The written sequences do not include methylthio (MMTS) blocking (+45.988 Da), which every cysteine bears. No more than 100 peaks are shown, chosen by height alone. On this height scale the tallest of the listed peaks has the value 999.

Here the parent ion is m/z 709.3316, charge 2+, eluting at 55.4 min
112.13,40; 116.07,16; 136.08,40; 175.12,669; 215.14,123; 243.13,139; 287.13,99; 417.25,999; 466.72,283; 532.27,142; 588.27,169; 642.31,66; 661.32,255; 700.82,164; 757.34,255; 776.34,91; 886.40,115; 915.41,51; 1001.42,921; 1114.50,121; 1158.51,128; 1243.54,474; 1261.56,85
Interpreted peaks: 417.25 -> y3, 1001.42 -> b8, 175.12 -> y1, 1243.54 -> b10, 466.72 -> y7++, 757.34 -> b6, 661.32 -> y5, 588.27 -> y9++, 700.82 -> prec-NH3++, 532.27 -> y4, 243.13 -> b2, 1158.51 -> y9-NH3, 215.14 -> a2, 1114.50 -> b9, 886.40 -> b7, 287.13 -> y2-NH3, 776.34 -> y6, 642.31 -> b5, 915.41 -> y7-NH3
Call: IEQDRDEDLER (confidence 0.99)
Modifications: none
Elemental formula: C56H92N18O25
Calculated monoisotopic mass: 1416.6481 Da
Backbone bonds with an ion: 8 of 10
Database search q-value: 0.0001
Precursor neutral mass: 1416.649 Da
Specificity: one end was not made by the enzyme
Residues the ladder does not order: I1-E2, Q3-D4

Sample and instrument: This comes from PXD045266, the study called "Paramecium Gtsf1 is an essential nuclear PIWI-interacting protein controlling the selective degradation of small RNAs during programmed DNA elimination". Sampled organism(s): Paramecium triaurelia. Recorded for this sample: strain: 51; material: whole cells; time: about 1.5 h before onset of autogamy; extract: anti-FLAG immunoprecipitation. Digest: trypsin. Measurements were performed with LTQ Orbitrap Elite as the instrument.